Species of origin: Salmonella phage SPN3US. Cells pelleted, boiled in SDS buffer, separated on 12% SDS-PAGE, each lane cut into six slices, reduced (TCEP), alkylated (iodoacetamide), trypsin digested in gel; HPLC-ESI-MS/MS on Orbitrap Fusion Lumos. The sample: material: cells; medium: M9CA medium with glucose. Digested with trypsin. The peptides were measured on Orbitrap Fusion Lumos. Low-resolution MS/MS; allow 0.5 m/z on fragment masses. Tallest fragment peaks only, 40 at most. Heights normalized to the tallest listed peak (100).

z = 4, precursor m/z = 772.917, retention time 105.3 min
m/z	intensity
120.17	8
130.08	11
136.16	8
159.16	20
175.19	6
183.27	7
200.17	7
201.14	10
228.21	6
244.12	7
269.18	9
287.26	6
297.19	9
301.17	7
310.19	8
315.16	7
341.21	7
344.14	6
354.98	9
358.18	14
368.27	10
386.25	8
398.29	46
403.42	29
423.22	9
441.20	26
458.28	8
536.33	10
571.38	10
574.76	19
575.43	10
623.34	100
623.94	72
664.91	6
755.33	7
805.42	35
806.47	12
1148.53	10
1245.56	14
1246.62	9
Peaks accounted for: {"y1": 175.19, "y4": 458.28, "y5": 571.38, "y6++": 354.98, "y7": 805.42, "y7++": 403.42, "y10": 1148.53, "y10++": 574.76, "y11": 1245.56, "b4": 315.16, "b5": 386.25, "y2-H2O": 228.21, "y4-NH3": 441.20, "a5": 358.18, "y11++ or b14++": 623.34, "imm W": 159.16, "y7 13C": 806.47, "y11 13C": 1246.62}
Candidate: ASVGAPPDILGPLGQNWGLPPMDPHIIVAR
Match confidence: probable
Lower-ranked matches: none in contention
Elemental formula: C141H222N38O38S; Calculated monoisotopic mass: 3087.6328 Da; Matched intensity: 55%; Neutral mass: 3087.639 Da; Order not shown by the fragments: A1-G4, P6-L19, P21-D23, I27-A29